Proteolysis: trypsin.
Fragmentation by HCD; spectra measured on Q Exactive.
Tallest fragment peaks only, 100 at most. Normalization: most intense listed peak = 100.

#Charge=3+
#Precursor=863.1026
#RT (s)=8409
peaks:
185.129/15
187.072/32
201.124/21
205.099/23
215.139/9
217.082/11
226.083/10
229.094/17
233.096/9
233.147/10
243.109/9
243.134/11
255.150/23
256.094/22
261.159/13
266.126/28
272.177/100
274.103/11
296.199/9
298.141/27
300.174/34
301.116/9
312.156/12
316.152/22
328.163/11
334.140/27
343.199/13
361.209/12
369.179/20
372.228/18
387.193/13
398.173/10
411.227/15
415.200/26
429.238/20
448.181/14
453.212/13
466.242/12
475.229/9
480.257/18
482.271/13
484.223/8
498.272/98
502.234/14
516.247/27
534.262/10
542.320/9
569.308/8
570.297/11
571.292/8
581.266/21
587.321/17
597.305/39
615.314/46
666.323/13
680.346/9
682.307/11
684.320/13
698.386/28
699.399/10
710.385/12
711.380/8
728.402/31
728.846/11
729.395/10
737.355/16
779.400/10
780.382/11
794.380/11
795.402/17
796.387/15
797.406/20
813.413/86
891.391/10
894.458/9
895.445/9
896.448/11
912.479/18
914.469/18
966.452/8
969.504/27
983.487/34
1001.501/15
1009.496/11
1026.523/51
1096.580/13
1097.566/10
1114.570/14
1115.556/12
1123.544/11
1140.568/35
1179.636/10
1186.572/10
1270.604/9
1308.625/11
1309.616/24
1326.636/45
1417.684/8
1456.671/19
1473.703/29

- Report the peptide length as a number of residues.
  It has 24 residues.

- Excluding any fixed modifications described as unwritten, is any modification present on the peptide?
  Modifications to report: none.

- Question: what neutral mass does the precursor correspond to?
  It is 2586.286 Da, since (m/z − 1.00728) × 3 gives that value.

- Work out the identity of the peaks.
  233.15 y(2)
361.21 y(3)
498.27 y(4)
698.39 y(6)
813.41 y(7)
912.48 y(8)
969.50 y(9)
1026.52 y(10)
1140.57 y(11)
1326.64 y(13)
1473.70 y(14)
737.36 y(14)^2
300.17 b(2)
415.20 b(3)
516.25 b(4)
615.31 b(5)
728.40 b(6)
914.47 b(8)
1001.50 b(9)
1114.57 b(10)
215.14 y(2)-H2O
343.20 y(3)-H2O
480.26 y(4)-H2O
795.40 y(7)-H2O
796.39 y(7)-NH3
895.45 y(8)-NH3
1009.50 y(10)-NH3
1123.54 y(11)-NH3
1308.63 y(13)-H2O
1309.62 y(13)-NH3
1456.67 y(14)-NH3
728.85 y(14)-NH3^2
597.31 b(5)-H2O
710.39 b(6)-H2O
896.45 b(8)-H2O
983.49 b(9)-H2O
1096.58 b(10)-H2O
272.18 a(2)
587.32 a(5)
187.07 int GE
201.12 int TV
205.10 int FG
217.08 int DT
229.09 int NGG
256.09 int GES-H2O
261.16 int IF
266.13 int HQ
274.10 int GES
298.14 int DTV-H2O
301.12 int GEN
316.15 int DTV
328.16 int NGGV
334.14 int FGE
429.24 int IDTV
448.18 int FGEN
453.21 int DTVH
466.24 int TVHQ

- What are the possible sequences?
  WIDTVLGESIFGENGGVDTVHQTL, high

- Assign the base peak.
  The ion a(2) accounts for m/z 272.177: the first 2 residues (WI), charge 1+, minus CO.

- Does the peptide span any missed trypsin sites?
  No missed cleavages.